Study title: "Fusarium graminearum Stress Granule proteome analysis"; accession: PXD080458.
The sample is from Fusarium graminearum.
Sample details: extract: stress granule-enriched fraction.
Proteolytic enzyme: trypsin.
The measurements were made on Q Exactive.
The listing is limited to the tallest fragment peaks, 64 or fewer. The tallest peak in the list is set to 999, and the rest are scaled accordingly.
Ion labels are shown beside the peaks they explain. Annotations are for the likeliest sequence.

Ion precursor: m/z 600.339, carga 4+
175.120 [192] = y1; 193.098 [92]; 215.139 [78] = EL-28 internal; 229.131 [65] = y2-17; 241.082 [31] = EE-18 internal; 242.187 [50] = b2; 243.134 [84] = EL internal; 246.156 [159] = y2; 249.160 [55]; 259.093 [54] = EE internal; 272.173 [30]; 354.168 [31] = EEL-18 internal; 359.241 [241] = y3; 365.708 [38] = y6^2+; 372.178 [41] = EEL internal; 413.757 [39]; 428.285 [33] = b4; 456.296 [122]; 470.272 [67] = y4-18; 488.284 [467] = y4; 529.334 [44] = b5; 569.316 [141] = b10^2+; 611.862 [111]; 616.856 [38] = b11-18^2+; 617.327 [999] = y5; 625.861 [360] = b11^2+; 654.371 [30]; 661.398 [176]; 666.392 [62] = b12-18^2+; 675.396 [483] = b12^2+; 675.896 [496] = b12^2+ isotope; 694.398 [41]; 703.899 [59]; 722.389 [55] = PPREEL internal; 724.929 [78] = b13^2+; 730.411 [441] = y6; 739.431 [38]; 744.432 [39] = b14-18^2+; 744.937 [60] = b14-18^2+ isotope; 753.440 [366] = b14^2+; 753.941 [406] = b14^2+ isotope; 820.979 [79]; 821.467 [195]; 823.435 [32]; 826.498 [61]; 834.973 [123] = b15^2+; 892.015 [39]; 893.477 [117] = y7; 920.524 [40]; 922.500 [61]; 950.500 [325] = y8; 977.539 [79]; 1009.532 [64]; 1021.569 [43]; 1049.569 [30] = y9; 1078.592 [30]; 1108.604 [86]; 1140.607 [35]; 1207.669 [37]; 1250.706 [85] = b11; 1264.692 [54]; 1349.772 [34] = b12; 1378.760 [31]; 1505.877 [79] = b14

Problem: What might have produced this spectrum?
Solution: KLSVTPPREELVVGYLEEIAR [0.99]